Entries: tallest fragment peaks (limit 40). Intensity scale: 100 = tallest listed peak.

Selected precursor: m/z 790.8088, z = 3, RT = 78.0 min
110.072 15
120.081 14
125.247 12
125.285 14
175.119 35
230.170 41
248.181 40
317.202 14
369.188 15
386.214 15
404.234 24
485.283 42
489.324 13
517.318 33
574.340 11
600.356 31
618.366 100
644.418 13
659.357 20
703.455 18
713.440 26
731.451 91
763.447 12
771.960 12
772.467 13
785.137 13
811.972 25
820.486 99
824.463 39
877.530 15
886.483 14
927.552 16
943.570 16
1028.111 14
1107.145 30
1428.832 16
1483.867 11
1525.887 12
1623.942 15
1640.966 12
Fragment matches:
- 175.119: y_1 +R
- 386.214: y_3 +PN
- 485.283: y_4 +V
- 824.463: y_7 +PLE
- 771.960: y_14 2+
- 820.486: y_15 2+ +P
- 927.552: y_17 2+ +TI
- 317.202: b_1 +(tmt)-S
- 404.234: b_2 +S
- 517.318: b_3 +L
- 618.366: b_4 +T
- 731.451: b_5 +I
- 943.570: b_16 2+
- 369.188: y_3-NH3
- 1428.832: y_13-NH3
- 1525.887: y_14-NH3
- 763.447: y_14-NH3 2+
- 811.972: y_15-NH3 2+
- 600.356: b_4-H2O
- 713.440: b_5-H2O
- 489.324: a_3
- 703.455: a_5
- 785.137: precursor-NH3 3+
- 230.170: intact tag
- 772.467: y_14 2+ iso1
Putative peptide: (tmt)-SSLTIPPPAALLRPLEVPNR (confidence 0.99)
Theoretical neutral mass: 2369.3998 Da; Error: +2.0 ppm; Share of listed intensity explained: 76%; Bonds covered: 10 of 19; Protein match: Alanine--glyoxylate aminotransferase (agxtb, A0A8C5CBQ6); Location: 41-60; Neutral mass: 2369.405 Da

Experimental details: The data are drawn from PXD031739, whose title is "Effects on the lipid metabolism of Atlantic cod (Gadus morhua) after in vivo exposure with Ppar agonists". The specimen is from Gadus morhua. Sample conditions: material: liver. The enzyme used for digestion was trypsin. Spectra from Q Exactive, fragmentation method HCD.